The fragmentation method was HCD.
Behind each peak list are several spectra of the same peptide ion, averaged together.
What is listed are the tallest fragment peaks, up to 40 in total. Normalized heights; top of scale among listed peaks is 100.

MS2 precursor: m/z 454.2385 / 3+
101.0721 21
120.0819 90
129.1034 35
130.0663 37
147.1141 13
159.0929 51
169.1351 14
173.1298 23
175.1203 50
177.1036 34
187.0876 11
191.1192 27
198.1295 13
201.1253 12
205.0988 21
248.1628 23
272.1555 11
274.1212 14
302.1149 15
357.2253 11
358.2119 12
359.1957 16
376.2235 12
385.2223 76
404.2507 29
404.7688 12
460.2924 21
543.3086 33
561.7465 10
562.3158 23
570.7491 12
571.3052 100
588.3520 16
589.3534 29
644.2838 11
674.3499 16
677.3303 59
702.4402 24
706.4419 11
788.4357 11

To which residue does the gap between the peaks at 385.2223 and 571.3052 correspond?
The gap is 186.0829, which matches tryptophan (W), residue mass 186.0793.

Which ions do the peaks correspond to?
{"147.1141": "y1", "248.1628": "y2", "376.2235": "y3", "677.3303": "y5", "385.2223": "b3", "571.3052": "b4", "129.1034": "y1-H2O", "358.2119": "y3-H2O", "359.1957": "y3-NH3", "120.0819": "b2-NH3(2+)", "357.2253": "a3", "543.3086": "a4", "274.1212": "DW-CO internal", "302.1149": "DW internal", "101.0721": "imm Q", "159.0929": "imm W"}

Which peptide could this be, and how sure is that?
RVEWIDWQTK
Confidence: 99%

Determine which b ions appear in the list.
b3 and b4.